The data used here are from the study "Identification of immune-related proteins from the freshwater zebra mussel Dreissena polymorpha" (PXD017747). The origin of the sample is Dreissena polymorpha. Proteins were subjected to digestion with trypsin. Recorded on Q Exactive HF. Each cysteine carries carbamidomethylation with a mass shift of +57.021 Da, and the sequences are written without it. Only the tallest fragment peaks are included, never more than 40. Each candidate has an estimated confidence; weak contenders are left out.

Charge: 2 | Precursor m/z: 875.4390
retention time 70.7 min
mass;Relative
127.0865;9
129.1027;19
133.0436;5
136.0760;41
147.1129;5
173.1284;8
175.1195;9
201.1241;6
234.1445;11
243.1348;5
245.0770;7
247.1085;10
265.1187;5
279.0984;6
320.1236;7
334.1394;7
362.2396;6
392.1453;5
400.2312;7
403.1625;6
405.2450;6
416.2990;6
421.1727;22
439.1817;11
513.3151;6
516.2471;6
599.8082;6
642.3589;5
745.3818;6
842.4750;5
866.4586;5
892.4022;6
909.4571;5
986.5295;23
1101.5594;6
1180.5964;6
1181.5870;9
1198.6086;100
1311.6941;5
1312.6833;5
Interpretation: SSYTLPDGSSIEIGPAR
Estimated confidence: 99%
Modifications: none; Molecular formula: C75H120N20O28; Cleavages seen: 9 of 16; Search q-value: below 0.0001; Species: Dreissena polymorpha; Neutral mass: 1748.863 Da; Order not fixed by the main ion series: S1-T4, G8-S9, S10-I11, G14-A16
Ions assigned: 136.08 (imm(Y)); 173.13 (internal-SI-CO); 175.12 (y1); 201.12 (internal-SI); 243.13 (internal-IE); 247.11 (internal-YT-H2O); 265.12 (internal-YT); 320.12 (b3-H2O); 400.23 (y4); 421.17 (b4-H2O); 439.18 (b4); 513.32 (y5); 599.81 (y12^2); 642.36 (y6); 842.48 (y8); 986.53 (y10); 1101.56 (y11); 1180.60 (y12-H2O); 1181.59 (y12-NH3); 1198.61 (y12); 1311.69 (y13)